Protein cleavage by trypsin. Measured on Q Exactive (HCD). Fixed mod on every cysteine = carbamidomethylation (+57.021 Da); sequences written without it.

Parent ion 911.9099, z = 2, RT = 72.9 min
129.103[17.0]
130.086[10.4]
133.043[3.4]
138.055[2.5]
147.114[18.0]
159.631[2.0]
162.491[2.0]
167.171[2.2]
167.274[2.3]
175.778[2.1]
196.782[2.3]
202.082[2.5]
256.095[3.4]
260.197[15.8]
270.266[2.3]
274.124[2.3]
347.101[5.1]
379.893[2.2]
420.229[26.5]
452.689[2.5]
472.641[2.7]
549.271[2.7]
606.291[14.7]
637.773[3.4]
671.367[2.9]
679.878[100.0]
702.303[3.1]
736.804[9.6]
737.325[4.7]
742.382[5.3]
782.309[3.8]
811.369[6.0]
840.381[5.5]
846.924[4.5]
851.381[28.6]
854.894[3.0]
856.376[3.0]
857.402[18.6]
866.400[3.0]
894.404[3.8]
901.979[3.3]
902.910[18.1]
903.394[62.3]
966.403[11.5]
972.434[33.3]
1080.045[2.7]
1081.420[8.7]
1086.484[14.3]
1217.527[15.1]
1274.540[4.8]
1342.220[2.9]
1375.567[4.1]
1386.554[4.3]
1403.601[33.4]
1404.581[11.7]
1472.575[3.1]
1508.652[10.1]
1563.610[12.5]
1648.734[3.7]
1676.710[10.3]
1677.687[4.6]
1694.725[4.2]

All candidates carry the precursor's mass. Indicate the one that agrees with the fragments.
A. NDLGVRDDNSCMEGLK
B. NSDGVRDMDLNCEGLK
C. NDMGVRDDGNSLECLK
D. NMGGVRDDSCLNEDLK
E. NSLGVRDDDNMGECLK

Best fit: E
Totals of matched b and y ions: 8 for A, 10 for B, 12 for C, 6 for D and 25 for E.

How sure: high
Peak annotations:
- 129.103: y1-H2O
- 130.086: y1-NH3
- 133.043: immonium C(cam)
- 147.114: y1
- 202.082: b2
- 260.197: y2
- 274.124: int. CL
- 347.101: int. GEC
- 420.229: y3
- 549.271: y4
- 606.291: y5
- 637.773: b12++
- 702.303: b13++
- 737.325: y6
- 742.382: b7
- 782.309: b14++
- 811.369: y14++
- 840.381: b8-NH3
- 851.381: y7
- 854.894: y15++
- 857.402: b8
- 902.910: p-H2O++
- 903.394: p-NH3++
- 966.403: y8
- 972.434: b9
- 1081.420: y9
- 1086.484: b10
- 1217.527: b11
- 1274.540: b12
- 1386.554: b13-NH3
- 1403.601: b13
- 1508.652: y13
- 1563.610: b14
- 1676.710: b15